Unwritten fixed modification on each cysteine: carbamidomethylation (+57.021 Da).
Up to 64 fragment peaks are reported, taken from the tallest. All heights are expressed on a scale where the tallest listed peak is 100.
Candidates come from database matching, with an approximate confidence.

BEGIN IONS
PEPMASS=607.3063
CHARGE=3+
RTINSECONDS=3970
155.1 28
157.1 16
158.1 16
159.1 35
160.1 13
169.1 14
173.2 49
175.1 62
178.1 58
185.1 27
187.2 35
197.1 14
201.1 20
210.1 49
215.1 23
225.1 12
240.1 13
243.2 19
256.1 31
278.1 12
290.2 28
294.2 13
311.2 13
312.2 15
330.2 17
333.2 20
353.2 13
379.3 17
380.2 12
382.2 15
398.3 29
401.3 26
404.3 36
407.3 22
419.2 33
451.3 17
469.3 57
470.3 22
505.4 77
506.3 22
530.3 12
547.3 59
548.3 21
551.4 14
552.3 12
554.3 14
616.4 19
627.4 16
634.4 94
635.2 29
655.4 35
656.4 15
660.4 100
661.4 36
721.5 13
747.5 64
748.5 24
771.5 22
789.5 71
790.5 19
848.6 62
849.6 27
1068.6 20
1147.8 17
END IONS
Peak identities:
ion	m/z
y1 +R	175.1
y3 +SA	333.2
y4 +A	404.3
y5 +T	505.4
y6 +E	634.4
y7 +L	747.5
y8 +T	848.6
y10 +GY	1068.6
b2 +SP	185.1
b3 +A	256.1
b5 +AA	398.3
b6 +A	469.3
b7 +W	655.4
y1-NH3	158.1
b6-H2O	451.3
a7	627.4
a2 or y1-H2O	157.1
immonium W	159.1
b6 iso1	470.3
y6 iso1	635.2
b7 iso1	656.4
y7 iso1	748.5
y8 iso1	849.6
Proposed peptides:
1. SPAAAAWPGYTLETASAR (confidence 99%)
Mods: none | Monoisotopic mass: 1818.8901 Da | Precursor mass error: +3.8 ppm | Explained intensity: 45% | Backbone bonds with an ion: 13 of 17 | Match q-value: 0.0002

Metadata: Digestion protease: trypsin. Fragmentation technique: HCD. Fragment masses are of low resolution, good to about 0.5 m/z.